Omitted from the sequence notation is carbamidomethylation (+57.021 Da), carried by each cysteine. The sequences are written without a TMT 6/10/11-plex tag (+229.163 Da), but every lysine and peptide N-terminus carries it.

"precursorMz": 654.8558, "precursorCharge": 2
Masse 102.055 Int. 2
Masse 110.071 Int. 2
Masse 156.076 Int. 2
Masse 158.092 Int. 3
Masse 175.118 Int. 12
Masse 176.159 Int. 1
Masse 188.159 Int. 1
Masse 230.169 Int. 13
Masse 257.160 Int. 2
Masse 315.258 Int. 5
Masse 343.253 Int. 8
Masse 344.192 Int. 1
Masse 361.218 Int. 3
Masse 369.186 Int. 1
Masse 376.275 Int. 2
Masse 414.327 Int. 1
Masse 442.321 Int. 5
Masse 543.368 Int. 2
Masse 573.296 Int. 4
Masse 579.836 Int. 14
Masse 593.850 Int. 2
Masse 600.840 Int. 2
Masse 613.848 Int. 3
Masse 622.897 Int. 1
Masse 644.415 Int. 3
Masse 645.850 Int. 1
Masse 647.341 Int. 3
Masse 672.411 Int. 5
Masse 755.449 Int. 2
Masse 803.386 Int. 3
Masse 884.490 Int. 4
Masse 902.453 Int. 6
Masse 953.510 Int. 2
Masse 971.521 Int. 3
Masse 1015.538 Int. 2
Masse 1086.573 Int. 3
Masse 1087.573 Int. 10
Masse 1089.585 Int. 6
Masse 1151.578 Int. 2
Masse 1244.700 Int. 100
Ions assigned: y_1 +R at 175.12 | y_3 +SV at 361.22 | b_1 +L at 343.25 | b_2 +V at 442.32 | b_3 +T at 543.37 | b_4 +E at 672.41 | y_1-NH3 at 158.09 | y_2-NH3 at 257.16 | y_3-NH3 at 344.19 | y_5-CH4SO at 573.30 | y_7-CH4SO at 803.39 | y_8-CH4SO at 902.45 | b_5-CH4SO at 755.45 | b_6-CH4SO at 884.49 | b_7-CH4SO at 971.52 | a_1 at 315.26 | a_2 at 414.33 | a_4 at 644.42 | precursor-H2O^2 at 645.85 | Imm-E at 102.06 | tag ion at 230.17
Sequence: LVTEM(ox)ESVR
Certainty: secure
Mods: oxidation on M5; Formula: C52[13C]4H98N13[15N]O19S; Theoretical neutral mass: 1307.6958 Da; Error: +1.0 ppm; Backbone bonds with an ion: 6 of 8; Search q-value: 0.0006; Protein: Phosphonoacetaldehyde hydrolase (NEMVEDRAFT_v1g244396, A7SCZ3); Observed mass: 1307.697 Da; Residues the ladder does not order: M5-E6, S7-V8

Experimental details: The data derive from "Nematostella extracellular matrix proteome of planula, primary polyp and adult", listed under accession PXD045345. Organism(s): Nematostella vectensis. Recorded for this sample: material: decellularized mesoglea (extracellular matrix). The peptides result from digestion with trypsin. Acquired on Q Exactive.